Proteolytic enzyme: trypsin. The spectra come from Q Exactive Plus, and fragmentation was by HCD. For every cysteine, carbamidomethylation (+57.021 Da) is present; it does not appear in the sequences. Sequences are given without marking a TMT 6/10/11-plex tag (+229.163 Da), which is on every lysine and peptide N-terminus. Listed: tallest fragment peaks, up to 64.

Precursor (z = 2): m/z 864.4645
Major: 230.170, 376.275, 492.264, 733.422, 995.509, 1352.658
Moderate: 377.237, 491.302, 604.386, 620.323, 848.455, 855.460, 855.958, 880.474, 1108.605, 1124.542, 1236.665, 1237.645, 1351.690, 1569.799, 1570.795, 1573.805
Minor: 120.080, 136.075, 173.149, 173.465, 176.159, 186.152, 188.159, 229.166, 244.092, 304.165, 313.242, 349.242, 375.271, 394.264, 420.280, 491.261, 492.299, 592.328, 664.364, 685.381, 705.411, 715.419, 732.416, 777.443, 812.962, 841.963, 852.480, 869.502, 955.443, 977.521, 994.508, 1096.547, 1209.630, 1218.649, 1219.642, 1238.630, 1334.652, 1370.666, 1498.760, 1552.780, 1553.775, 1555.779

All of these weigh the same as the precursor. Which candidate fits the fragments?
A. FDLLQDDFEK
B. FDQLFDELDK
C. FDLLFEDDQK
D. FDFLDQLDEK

Option B.

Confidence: very high
Fragment ions: immonium F (120.080); tag ion (230.170); internal DQ (244.092); a1+ (349.242); y1+ (376.275); b1+ (377.237); y2+ (491.302); b2+ (492.264); a3+ (592.328); y3+ (604.386); b3+ (620.323); y4-H2O+ (715.419); y5+ (848.455); a5+ (852.480); precursor-H2O++ (855.460); precursor-NH3++ (855.958); b5+ (880.474); y6-H2O+ (977.521); b6+ (995.509); a7+ (1096.547); y7+ (1108.605); b7+ (1124.542); y8-H2O+ (1218.649); y8+ (1236.665); b9-H2O+ (1334.652); y9+ (1351.690); b9+ (1352.658)